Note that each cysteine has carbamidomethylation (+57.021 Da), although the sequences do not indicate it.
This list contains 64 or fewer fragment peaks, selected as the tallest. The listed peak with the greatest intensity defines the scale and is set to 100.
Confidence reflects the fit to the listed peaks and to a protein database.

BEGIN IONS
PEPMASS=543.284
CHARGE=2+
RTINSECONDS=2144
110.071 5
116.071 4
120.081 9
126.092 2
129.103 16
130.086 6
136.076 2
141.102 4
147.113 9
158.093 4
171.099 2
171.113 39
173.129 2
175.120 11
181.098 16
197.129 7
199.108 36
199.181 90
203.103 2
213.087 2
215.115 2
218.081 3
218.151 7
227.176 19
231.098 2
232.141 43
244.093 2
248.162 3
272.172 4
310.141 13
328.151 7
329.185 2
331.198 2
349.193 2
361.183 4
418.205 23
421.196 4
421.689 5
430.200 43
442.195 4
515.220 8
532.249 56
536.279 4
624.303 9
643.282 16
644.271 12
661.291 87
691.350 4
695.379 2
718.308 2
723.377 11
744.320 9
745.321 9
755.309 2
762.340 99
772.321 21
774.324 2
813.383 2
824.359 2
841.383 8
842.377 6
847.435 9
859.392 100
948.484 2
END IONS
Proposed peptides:
* LLPTENGEGR [99%]
Formula: C45H76N14O17; Theoretical neutral mass: 1084.5513 Da; Cleavages seen: 8 of 9; Protein: Interleukin-1 receptor-associated kinase-like 2 (IRAK2, O43187); Protein positions: 555-564; Species: Homo sapiens; Neutral mass: 1084.553 Da
Interpreted peaks: 175.12: y1, 232.14: y2, 361.18: y3, 418.21: y4, 532.25: y5, 661.29: y6, 762.34: y7, 859.39: y8, 430.20: y8(2+), 227.18: b2, 158.09: y1-17, 215.12: y2-17, 515.22: y5-17, 643.28: y6-18, 841.38: y8-18, 421.20: y8-18(2+), 421.69: y8-17(2+), 199.18: a2, 171.11: PT-28 internal, 181.10: PT-18 internal, 199.11: PT internal, 203.10: TE-28 internal, 213.09: TE-18 internal, 231.10: TE internal, 244.09: EN internal, 310.14: PTE-18 internal, 328.15: PTE internal, 442.20: PTEN internal

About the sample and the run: Organism(s): Homo sapiens. Fragmentation type: HCD.